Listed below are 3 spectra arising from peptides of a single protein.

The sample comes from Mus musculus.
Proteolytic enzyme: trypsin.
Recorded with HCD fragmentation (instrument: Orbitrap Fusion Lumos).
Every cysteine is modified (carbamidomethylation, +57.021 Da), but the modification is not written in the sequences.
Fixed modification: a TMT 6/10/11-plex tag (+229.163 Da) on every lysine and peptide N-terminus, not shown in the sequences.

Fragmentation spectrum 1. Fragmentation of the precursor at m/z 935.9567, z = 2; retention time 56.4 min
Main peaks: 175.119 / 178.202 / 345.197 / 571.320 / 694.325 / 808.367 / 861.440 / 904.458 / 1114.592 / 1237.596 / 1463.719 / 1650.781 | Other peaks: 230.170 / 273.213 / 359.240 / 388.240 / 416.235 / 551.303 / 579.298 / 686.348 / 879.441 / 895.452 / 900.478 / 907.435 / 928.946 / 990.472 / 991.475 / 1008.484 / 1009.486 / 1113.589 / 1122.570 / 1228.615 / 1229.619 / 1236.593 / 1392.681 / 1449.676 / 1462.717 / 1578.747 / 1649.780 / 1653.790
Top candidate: DAYDNVTLDM[Oxidation]ELAR - near certain
Fragment annotation: 571.320 y5-CH4SO, 694.325 b4, 345.197 b1, 808.367 b5, 175.119 y1, 1113.589 y10-CH4SO, 416.235 b2, 907.435 b6, 230.170 cleaved tag, 1236.593 b9, 579.298 b3, 359.240 y3, 388.240 a2, 1009.486 b7 isotope, 1008.484 b7, 551.303 a3, 900.478 y8-CH4SO, 879.441 a6, 991.475 b7-H2O isotope, 990.472 b7-H2O, 686.348 y6-CH4SO, 1228.615 y11-CH4SO, 1462.717 y13-CH4SO

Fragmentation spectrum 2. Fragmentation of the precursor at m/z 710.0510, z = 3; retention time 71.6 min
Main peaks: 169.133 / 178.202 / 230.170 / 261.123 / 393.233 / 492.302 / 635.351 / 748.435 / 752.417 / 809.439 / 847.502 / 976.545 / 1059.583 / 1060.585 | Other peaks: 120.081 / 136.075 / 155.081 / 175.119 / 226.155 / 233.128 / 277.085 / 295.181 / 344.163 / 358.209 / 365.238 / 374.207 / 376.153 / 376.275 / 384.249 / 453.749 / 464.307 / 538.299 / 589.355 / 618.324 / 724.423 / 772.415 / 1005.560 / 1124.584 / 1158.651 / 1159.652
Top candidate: YVPYGPVM[Oxidation]EVLPYLSR - near certain
Fragment annotation: 809.439 b5, 492.302 b2, 635.351 y5, 748.435 y6, 752.417 b4, 393.233 b1, 1060.585 y9-CH4SO isotope, 976.545 y8, 1059.583 y9-CH4SO, 847.502 y7, 230.170 cleaved tag, 261.123 int. PY, 1005.560 b7, 277.085 int. M[Oxidation]E, 233.128 int. PY-CO, 464.307 a2, 175.119 y1, 618.324 y5-NH3, 724.423 a4, 374.207 int. LPY, 1159.652 y10-CH4SO isotope, 344.163 int. PVM[Oxidation], 365.238 a1, 1158.651 y10-CH4SO, 155.081 int. GP, 136.075 imm Y, 376.153 int. VM[Oxidation]E, 589.355 b3, 538.299 y4, 358.209 y3-NH3

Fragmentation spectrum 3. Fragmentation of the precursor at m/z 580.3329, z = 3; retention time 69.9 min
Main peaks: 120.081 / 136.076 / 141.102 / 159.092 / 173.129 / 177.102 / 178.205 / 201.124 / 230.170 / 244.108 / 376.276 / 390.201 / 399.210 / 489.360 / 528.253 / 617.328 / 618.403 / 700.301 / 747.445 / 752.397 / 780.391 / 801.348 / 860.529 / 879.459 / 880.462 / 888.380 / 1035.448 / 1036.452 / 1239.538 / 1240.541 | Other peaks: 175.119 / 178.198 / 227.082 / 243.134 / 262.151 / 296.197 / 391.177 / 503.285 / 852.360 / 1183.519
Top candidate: CLNYVLEELK - near certain
Fragment annotation: 617.328 b3, 780.391 b4, 376.276 y1, 136.076 imm Y, 489.360 y2, 618.403 y3, 879.459 b5, 747.445 y4, 752.397 a4, 860.529 y5, 230.170 cleaved tag, 390.201 b1, 503.285 b2

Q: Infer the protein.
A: Proline dehydrogenase 1, mitochondrial (Prodh, Q9WU79).

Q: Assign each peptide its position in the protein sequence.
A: DAYDNVTLDMELAR (417-430), CLNYVLEELK (476-485), YVPYGPVMEVLPYLSR (547-562).

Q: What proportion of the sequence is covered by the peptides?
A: The sequence coverage is 40 of 599 residues, equal to 7%.